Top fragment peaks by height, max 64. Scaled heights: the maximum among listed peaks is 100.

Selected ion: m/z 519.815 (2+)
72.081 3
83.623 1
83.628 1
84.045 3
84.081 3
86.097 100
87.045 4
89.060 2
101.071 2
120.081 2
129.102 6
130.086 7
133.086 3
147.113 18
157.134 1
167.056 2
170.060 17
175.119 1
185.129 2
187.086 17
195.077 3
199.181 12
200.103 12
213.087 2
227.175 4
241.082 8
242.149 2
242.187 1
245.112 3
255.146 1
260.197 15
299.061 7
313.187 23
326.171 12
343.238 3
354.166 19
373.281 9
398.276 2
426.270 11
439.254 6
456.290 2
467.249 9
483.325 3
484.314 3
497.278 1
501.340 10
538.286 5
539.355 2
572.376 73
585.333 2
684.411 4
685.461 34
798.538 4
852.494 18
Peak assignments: Imm-L/I = 86.097; y5+ = 572.376; y6+ = 685.461; int(IAQ) = 313.187; b3+ = 354.166; y1+ = 147.113; y2+ = 260.197; int(II-CO) = 199.181; a3+ = 326.171; int(AQ) = 200.103; int(IIAQ) = 426.270; y4+ = 501.340; y3+ = 373.281; b4+ = 467.249; b2+ = 241.082; y1-NH3+ = 130.086; a4+ = 439.254; y1-H2O+ = 129.102; b5+ = 538.286; int(II) = 227.175; y7+ = 798.538; Imm-K-NH3 = 84.081; y4-NH3+ = 484.314; y6++ = 343.238; a1+ = 84.045; y4-H2O+ = 483.325; a2+ = 213.087; int(QI) = 242.149; int(IA) = 185.129; Imm-Q = 101.071; int(IA-CO) = 157.134; y2-H2O+ = 242.187
Candidate: [Gln->pyro-Glu]-QEIIAQIIK, secure
Chemical formula: C48H83N11O14 | Calculated monoisotopic mass: 1037.6121 Da | Share of listed intensity explained: 81% | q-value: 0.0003 | Measured neutral mass: 1037.615 Da | Residues whose order the peaks leave open: Q1-E2

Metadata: The sample comes from Arabidopsis thaliana. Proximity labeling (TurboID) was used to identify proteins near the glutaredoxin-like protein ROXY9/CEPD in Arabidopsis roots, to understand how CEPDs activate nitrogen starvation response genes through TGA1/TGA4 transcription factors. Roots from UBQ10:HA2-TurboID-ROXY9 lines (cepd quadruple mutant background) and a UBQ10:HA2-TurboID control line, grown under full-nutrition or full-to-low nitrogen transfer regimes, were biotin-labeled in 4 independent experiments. Conditions of this sample: strain: Col-0; material: root; treatment: biotin 150 µM, 1 h; extract: streptavidin pull-down of biotinylated proteins. Digested with trypsin. These spectra were measured on Q Exactive HF. Fragments with a clear isotope pattern were recalculated as singly charged ions.